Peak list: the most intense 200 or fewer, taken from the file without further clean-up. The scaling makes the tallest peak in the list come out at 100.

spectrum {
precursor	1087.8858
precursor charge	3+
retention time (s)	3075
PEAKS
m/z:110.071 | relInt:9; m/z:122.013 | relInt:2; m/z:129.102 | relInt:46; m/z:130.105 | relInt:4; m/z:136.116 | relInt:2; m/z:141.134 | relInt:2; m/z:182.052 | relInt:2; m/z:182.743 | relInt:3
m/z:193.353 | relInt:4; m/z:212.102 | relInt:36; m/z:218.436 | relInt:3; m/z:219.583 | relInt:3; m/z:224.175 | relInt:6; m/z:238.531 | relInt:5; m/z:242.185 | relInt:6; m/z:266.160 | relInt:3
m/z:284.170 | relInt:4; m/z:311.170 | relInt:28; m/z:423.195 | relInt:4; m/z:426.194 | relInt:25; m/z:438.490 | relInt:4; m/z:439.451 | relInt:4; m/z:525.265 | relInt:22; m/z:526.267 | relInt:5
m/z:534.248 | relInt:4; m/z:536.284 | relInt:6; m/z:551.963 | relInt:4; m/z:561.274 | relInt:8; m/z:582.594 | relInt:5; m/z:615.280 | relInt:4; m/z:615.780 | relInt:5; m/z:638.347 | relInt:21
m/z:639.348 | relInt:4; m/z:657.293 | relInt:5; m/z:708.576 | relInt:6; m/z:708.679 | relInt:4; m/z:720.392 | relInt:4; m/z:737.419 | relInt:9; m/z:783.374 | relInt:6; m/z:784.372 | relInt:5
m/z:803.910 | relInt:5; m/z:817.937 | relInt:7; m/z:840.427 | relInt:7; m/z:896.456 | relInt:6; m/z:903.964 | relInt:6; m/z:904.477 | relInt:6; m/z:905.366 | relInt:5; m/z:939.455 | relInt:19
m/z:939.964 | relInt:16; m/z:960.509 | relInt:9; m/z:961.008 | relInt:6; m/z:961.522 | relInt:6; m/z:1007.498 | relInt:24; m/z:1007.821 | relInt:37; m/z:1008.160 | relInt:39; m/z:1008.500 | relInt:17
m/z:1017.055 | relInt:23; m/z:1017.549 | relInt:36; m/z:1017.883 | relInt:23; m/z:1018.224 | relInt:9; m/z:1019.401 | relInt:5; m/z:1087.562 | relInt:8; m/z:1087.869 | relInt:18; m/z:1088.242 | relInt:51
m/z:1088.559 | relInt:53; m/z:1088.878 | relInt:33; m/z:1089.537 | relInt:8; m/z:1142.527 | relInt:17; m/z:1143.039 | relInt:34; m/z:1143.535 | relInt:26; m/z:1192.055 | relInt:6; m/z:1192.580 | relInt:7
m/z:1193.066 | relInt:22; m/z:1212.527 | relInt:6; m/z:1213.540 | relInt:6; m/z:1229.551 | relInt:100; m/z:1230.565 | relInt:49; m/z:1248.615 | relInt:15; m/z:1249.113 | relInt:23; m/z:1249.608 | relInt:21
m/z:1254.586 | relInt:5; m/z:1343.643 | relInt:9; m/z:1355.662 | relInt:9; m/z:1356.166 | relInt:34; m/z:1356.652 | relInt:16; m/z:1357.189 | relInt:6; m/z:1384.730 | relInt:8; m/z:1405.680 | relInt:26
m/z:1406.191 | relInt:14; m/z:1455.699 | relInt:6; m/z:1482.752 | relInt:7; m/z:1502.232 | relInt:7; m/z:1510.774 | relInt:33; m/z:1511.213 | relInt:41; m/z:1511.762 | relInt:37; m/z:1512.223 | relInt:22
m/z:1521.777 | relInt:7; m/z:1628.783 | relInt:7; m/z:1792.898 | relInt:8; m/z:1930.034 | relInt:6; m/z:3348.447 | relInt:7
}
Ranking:
#1 KIPNVDVLVGYADIHGDLLPINNDDNYHK [99%]
PTMs: none
Theoretical neutral mass: 3260.6466 Da
Share of listed intensity explained: 42%
Source protein: Partitioning defective 6 homolog beta (PARD6B, Q9BYG5)
Order not shown by the fragments: K1-I2, P3-V5, D6-V7, G10-D13, I14-H15, G16-D17, P20-I21, N23-D25, N26-Y27, H28-K29
Ions assigned:
1229.55 y10
129.10 y1-H2O
1017.55 b19++ M+1
1143.04 y20++ M+1
311.17 internal PNV
1143.54 y20++ M+2
426.19 internal PNVD
1017.06 b19++
1249.11 y22++ M+1
525.27 internal PNVDV
638.35 internal PNVDVL
1249.61 y22++ M+2
939.46 y16++
1142.53 y20++
939.96 y16++ M+1
1248.62 y22++
1355.66 y24++
960.51 b18++
110.07 immonium H
561.27 y4
1384.73 b13
1502.23 y27-NH3++
817.94 b15++
903.96 b17++
961.01 b18++ M+1
1192.06 y21++
1455.70 y12
1213.54 y10-NH3 M+1
1212.53 y10-NH3
242.19 b2
224.18 b2-H2O
905.37 y7
1019.40 y8
615.78 y10++ M+1
526.27 internal PNVDV M+1
130.11 y1-H2O M+1
615.28 y10++
639.35 internal PNVDVL M+1
423.20 internal DIHG
284.17 y2
266.16 y2-H2O

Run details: The sample was taken from Homo sapiens. The data were collected using HCD fragmentation.